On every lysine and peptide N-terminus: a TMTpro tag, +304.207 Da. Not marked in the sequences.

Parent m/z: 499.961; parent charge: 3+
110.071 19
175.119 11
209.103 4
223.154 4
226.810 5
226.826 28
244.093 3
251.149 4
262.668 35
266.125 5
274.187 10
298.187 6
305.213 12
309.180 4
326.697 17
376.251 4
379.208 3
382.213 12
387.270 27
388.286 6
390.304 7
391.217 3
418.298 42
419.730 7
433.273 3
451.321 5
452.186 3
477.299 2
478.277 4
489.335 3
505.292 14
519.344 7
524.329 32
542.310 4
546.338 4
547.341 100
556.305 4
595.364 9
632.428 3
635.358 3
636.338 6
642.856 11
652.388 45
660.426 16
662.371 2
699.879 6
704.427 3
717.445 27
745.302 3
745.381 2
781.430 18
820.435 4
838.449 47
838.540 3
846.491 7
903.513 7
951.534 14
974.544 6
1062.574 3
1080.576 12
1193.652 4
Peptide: LELGQ[Deamidated]GAHIVR [secure, 99%]
Mods: deamidation on Q5; Elemental formula: C60[13C]7H113N17[15N]2O19; Monoisotopic mass: 1496.8636 Da; Share of listed intensity explained: 80%; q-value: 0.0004; Protein's organism: Bdellovibrio bacteriovorus; Measured neutral mass: 1496.861 Da; Stretches of unproven order: none
Explained peaks:
  110.071 imm H
  175.119 y1
  209.103 internal AH
  223.154 internal HI-CO
  244.093 internal GQ[Deamidated]G
  251.149 internal HI
  262.668 y4++
  266.125 internal GAH
  274.187 y2
  298.187 y5++
  305.213 whole tag
  326.697 y6++
  379.208 internal GAHI
  387.270 y3
  390.304 a1
  391.217 y7++
  418.298 b1
  419.730 y8++
  519.344 a2
  524.329 y4
  547.341 b2
  556.305 b8++
  595.364 y5
  632.428 a3
  635.358 y6-NH3
  652.388 y6
  660.426 b3
  717.445 b4
  781.430 y7
  838.449 y8
  846.491 b5
  903.513 b6
  951.534 y9
  974.544 b7
  1062.574 y10-H2O
  1080.576 y10

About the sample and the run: Proteins were subjected to digestion with trypsin. Mass spectrometer: Orbitrap Fusion Lumos.